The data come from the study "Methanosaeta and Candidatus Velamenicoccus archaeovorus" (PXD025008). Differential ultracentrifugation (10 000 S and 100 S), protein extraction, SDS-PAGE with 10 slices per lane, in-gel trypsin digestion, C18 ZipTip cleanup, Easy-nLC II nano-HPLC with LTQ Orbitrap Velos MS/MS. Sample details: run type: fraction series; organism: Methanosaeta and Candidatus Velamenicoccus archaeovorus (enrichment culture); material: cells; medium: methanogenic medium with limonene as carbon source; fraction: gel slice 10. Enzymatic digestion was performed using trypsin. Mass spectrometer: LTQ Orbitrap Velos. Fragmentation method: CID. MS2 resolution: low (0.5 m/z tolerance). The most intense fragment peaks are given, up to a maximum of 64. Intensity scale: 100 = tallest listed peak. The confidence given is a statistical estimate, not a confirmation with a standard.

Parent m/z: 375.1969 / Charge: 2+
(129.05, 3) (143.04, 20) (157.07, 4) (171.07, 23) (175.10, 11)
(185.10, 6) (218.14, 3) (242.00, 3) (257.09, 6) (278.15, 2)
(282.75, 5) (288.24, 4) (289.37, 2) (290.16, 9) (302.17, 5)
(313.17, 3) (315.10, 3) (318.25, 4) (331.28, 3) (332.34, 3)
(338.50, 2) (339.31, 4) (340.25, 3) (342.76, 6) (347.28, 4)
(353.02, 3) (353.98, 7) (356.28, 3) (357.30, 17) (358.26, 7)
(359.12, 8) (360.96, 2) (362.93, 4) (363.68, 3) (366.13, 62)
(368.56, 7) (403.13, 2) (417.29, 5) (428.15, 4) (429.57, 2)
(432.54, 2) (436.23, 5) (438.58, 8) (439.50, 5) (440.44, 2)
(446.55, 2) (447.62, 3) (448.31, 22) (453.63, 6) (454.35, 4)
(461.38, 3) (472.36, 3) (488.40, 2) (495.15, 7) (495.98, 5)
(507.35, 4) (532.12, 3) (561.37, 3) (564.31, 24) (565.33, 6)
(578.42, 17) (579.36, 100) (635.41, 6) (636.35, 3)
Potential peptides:
#1 GLMTEAK: 0.85
#2 another sequence or form: 0.15
Mods: none
Calculated mass: 748.3789 Da
Mass error: +0.4 ppm
Explained intensity: 48%
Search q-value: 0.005
Precursor neutral mass: 748.379 Da
Residues the ladder does not order: G1-L2, A6-K7
Peak annotations: 143.04 a2, 171.07 b2, 218.14 y2, 290.16 y5++, 302.17 b3, 347.28 y3, 366.13 precursor-H2O++, 403.13 b4, 448.31 y4, 579.36 y5